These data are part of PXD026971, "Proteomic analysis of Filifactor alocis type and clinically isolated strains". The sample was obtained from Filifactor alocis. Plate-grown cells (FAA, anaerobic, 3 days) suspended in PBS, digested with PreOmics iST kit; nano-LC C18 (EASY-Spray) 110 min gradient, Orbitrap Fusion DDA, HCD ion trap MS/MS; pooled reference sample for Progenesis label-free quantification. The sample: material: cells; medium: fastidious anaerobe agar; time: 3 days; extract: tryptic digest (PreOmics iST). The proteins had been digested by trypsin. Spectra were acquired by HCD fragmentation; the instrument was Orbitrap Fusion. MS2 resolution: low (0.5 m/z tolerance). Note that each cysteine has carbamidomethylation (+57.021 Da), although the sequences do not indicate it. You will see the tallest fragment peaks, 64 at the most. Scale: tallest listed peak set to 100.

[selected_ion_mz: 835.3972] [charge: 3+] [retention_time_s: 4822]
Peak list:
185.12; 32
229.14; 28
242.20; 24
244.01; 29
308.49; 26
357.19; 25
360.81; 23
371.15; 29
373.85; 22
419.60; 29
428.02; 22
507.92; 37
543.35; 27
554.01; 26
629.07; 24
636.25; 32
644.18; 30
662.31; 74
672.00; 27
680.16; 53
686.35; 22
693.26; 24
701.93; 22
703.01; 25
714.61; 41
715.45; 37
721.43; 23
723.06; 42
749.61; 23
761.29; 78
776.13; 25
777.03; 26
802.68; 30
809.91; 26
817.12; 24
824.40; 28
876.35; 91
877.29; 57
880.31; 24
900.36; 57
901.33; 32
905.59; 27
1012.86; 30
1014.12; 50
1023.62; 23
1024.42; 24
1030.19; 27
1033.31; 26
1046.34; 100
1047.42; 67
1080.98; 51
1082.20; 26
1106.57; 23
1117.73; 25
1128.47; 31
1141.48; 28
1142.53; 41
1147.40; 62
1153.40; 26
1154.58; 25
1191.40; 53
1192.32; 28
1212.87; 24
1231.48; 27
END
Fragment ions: y_6 = 662.31; y_7 = 761.29; y_8 = 876.35; y_10 = 1046.34; y_11 = 1147.40; y_15++ = 802.68; b_3 = 371.15; b_7 = 900.36; b_9 = 1141.48; b_10++ = 629.07; y_3-H2O = 357.19; y_6-H2O = 644.18; a_2 = 244.01; a_6 = 686.35; y_8 isotope = 877.29; b_7 isotope = 901.33; y_10 isotope = 1047.42
Top hit: DRVPM[Oxidation]VWIQDTTGIDVGDDAER
Probability: 99%
Mods: oxidation on M5; Elemental formula: C105H166N30O39S; Monoisotopic mass: 2503.1649 Da; Bonds covered: 9 of 21; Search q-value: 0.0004; Precursor neutral mass: 2503.170 Da